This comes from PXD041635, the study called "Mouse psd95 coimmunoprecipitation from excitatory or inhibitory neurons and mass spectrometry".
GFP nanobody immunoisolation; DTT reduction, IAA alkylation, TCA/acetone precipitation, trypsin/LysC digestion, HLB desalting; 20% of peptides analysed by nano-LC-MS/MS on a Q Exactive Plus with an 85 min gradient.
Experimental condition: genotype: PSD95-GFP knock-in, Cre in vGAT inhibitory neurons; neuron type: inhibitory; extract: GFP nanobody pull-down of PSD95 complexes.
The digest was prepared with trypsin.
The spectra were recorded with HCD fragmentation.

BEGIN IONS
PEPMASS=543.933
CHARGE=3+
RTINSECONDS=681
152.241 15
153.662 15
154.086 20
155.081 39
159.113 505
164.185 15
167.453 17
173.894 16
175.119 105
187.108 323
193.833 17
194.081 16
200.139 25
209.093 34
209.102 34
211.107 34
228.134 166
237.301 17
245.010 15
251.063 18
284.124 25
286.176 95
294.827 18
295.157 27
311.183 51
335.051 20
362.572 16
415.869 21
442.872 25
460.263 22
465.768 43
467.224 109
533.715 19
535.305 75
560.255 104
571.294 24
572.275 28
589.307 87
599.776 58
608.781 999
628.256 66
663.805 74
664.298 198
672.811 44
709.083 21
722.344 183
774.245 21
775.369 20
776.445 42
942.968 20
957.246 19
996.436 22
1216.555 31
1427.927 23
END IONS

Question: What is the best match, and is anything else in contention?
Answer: SVVQPGEGTADERER
ID confidence: 0.99

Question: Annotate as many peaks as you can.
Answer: 608.781 [y11++], 159.113 [a2], 187.108 [b2], 664.298 [y12-NH3++], 722.344 [y13++], 228.134 [internal-VQ], 467.224 [y8++], 175.119 [y1], 560.255 [y10++], 286.176 [b3], 589.307 [y4], 599.776 [y11-H2O++], 672.811 [y12++], 155.081 [internal-PG], 1216.555 [y11], 572.275 [y4-NH3], 295.157 [y4++], 200.139 [internal-VQ-CO], 284.124 [internal-PGE], 571.294 [y4-H2O], 460.263 [y3], 775.369 [y6]

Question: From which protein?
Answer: Regulating synaptic membrane exocytosis protein 1 (Rims1, Q99NE5), residues 318 to 332.

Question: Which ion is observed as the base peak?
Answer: Assignment for m/z 608.781: y11++, i.e. the last 11 residues (PGEGTADERER), charge 2+.

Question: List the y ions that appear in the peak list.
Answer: y1, y3, y4, y6, y8, y10, y11, y12 and y13.